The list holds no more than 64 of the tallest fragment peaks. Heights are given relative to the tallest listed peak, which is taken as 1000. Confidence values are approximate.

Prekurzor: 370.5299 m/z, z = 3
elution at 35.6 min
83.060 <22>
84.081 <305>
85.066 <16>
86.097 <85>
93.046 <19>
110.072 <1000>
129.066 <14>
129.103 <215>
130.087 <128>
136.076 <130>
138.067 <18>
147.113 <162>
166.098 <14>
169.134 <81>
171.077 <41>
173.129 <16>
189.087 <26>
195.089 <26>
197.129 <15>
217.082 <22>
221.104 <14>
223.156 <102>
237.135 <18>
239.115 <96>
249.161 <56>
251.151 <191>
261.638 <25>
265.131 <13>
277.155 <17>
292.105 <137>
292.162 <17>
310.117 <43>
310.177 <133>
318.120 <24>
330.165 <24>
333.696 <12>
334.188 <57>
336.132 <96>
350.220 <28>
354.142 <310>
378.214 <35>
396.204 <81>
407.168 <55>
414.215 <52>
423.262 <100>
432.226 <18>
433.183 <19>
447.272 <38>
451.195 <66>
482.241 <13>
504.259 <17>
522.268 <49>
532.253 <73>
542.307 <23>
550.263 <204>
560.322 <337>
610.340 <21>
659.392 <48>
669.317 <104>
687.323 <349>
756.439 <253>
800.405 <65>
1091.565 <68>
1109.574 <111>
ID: HTDPVHLYK
Est. probability: 99%
Calculated monoisotopic mass: 1108.5665 Da; Explained intensity: 87%; Cleavages seen: 7 of 8; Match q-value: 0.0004
Ion assignments: 84.08 -> Imm-K-NH3, 86.10 -> Imm-L/I, 110.07 -> Imm-H, 129.10 -> y1-H2O, 130.09 -> y1-NH3, 136.08 -> Imm-Y, 147.11 -> y1, 169.13 -> int(PV-CO), 189.09 -> int(TD-CO), 197.13 -> int(PV), 217.08 -> int(TD), 221.10 -> b2-H2O, 223.16 -> int(HL-CO), 237.14 -> int(VH), 239.12 -> b2, 249.16 -> int(LY-CO), 251.15 -> int(HL), 277.16 -> int(LY), 310.18 -> y2, 334.19 -> int(PVH), 336.13 -> b3-H2O, 350.22 -> int(VHL), 354.14 -> b3, 414.22 -> int(HLY), 423.26 -> y3, 433.18 -> b4-H2O, 447.27 -> int(PVHL), 451.20 -> b4, 482.24 -> b8²⁺, 522.27 -> a5, 532.25 -> b5-H2O, 542.31 -> y4-H2O, 550.26 -> b5, 560.32 -> y4, 610.34 -> int(PVHLY), 659.39 -> y5, 669.32 -> b6-H2O, 687.32 -> b6, 756.44 -> y6, 800.41 -> b7, 1109.57 -> parent

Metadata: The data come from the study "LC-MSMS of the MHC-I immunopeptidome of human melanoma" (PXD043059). Source species: Homo sapiens. Experimental condition: extract: MHC class I immunoprecipitated peptides. The peptides went into the measurement without being digested by a protease. Source instrument: orbitrap.